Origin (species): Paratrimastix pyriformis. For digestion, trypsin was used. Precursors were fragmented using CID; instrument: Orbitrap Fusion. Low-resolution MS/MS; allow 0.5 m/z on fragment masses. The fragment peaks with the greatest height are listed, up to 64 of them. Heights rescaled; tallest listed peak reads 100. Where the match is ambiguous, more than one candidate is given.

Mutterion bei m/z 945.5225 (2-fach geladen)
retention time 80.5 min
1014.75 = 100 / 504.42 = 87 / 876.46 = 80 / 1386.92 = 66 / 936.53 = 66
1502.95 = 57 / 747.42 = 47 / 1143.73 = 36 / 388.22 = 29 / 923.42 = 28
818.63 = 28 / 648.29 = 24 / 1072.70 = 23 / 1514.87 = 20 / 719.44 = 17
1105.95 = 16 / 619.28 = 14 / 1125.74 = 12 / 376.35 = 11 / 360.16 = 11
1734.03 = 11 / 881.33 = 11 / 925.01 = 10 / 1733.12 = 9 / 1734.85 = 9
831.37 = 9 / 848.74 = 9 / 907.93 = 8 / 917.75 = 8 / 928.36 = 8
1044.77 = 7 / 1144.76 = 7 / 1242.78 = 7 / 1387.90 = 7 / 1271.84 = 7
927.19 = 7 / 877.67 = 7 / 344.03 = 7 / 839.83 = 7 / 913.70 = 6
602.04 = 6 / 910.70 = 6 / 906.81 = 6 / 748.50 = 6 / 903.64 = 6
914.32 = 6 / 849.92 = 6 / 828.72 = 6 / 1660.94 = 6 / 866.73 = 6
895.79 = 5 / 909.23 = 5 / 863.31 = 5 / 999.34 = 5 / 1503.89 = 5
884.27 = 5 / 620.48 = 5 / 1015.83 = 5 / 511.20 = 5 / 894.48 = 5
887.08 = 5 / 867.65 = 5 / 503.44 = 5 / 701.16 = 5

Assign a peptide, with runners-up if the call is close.
(+229.16)-GTPYVEPVAQDGAK(+229.16)
Match probability: 99%

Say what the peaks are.
* 1014.75 = y8
* 504.42 = y3
* 876.46 = b6
* 1386.92 = b11
* 936.53 = parent-H2O^2
* 1502.95 = y12
* 747.42 = y5 or b5
* 1143.73 = y9
* 388.22 = b2
* 818.63 = y6
* 648.29 = b4
* 1072.70 = b8
* 1514.87 = b13
* 719.44 = a5
* 619.28 = y4
* 1125.74 = b9-H2O or y9-H2O
* 376.35 = y1
* 360.16 = a2
* 848.74 = a6
* 917.75 = y7
* 1044.77 = a8
* 1144.76 = y9 iso1
* 1242.78 = y10
* 1271.84 = b10
* 1503.89 = y12 iso1
* 1015.83 = y8 iso1

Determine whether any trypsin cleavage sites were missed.
Zero missed sites.